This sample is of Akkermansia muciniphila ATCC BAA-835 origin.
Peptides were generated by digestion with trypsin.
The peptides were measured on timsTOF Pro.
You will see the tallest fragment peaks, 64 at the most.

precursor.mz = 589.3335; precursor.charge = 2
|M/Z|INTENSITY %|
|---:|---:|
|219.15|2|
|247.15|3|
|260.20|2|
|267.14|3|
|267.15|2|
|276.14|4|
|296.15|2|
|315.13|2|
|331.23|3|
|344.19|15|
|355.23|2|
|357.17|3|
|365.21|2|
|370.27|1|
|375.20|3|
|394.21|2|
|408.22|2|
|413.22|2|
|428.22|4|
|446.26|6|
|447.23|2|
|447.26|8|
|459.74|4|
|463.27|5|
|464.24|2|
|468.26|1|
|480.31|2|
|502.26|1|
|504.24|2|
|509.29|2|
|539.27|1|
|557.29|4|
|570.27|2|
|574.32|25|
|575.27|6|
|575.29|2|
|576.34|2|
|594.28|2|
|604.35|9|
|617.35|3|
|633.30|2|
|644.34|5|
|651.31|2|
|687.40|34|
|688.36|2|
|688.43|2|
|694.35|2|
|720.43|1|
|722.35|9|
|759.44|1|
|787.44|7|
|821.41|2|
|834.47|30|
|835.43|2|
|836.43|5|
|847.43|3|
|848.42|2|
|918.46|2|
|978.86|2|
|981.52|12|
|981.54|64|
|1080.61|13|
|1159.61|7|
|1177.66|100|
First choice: PVFFIQDAIK
Conf.: confident
Competing matches: none close
Elemental formula: C58H88N12O14 | Calculated monoisotopic mass: 1176.6543 Da | Backbone bonds with an ion: 8 of 9 | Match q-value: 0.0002 | Species: Akkermansia muciniphila | Cleavage: one end was not made by the enzyme | Stretches of unproven order: I9-K10
Peak assignments: y2 (260.20), int QDA (315.13), b3 (344.19), int IQD (357.17), int FFI (408.22), int IQDA (428.22), y4 (446.26), int FIQD (504.24), y5-NH3 (557.29), y5 (574.32), b5 (604.35), y6 (687.40), y7 (834.47), b7 (847.43), b8 (918.46), y8 (981.54), y9 (1080.61), precursor (1177.66)